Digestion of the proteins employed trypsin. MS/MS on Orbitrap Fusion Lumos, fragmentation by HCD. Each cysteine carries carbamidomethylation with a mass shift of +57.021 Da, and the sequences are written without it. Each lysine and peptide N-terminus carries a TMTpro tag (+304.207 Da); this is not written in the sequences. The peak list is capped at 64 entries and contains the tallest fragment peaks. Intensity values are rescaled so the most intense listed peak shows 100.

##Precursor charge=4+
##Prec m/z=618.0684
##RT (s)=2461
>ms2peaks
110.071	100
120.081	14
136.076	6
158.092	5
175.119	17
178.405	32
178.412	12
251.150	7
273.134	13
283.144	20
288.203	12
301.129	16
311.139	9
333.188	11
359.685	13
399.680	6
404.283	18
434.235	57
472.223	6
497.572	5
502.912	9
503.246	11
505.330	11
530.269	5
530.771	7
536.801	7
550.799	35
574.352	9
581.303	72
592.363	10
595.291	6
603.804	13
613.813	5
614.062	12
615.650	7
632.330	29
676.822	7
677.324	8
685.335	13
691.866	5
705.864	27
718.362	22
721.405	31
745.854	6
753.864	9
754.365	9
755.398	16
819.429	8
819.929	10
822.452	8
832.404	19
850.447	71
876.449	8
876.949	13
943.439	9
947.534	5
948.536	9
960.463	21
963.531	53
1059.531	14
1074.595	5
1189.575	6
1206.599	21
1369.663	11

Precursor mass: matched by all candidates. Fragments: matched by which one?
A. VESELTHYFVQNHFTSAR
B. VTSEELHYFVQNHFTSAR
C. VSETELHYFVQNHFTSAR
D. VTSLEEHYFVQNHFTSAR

Candidate B: VTSEELHYFVQNHFTSAR. Per candidate, the matched b and y ions number 24 for A, 28 for B, 26 for C and 26 for D.

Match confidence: 0.99
Assigned peaks: 110.071 imm H | 581.303 y5 | 850.447 b5 | 434.235 y4 | 963.531 b6 | 550.799 b7++ | 721.405 b4 | 632.330 b8++ | 705.864 b9++ | 718.362 y6 | 1206.599 y10 | 960.463 y8 | 283.144 int YF-CO | 832.404 y7 | 404.283 b1 | 175.119 y1 | 755.398 b10++ | 301.129 int HY | 1059.531 y9 | 120.081 imm F | 359.685 y6++ | 273.134 int HY-CO | 603.804 y10++ | 876.949 b12++ 13C | 685.335 y11++ | 614.062 precursor-NH3++++ 13C | 505.330 b2 | 1369.663 y11 | 503.246 y12+++ 13C | 333.188 y3 | 592.363 b3 | 819.929 b11++ 13C | 311.139 int YF | 754.365 y12++ 13C | 943.439 y8-NH3 | 753.864 y12++ | 502.912 y12+++ | 574.352 b3-H2O | 677.324 y11-NH3++ 13C | 819.429 b11++ | 876.449 b12++ | 822.452 a5 | 251.150 int LH | 676.822 y11-NH3++ | 136.076 imm Y | 472.223 y8-NH3++ | 1189.575 y10-NH3 | 595.291 y10-NH3++ | 158.092 y1-NH3 | 613.813 precursor-NH3++++ | 530.269 y9++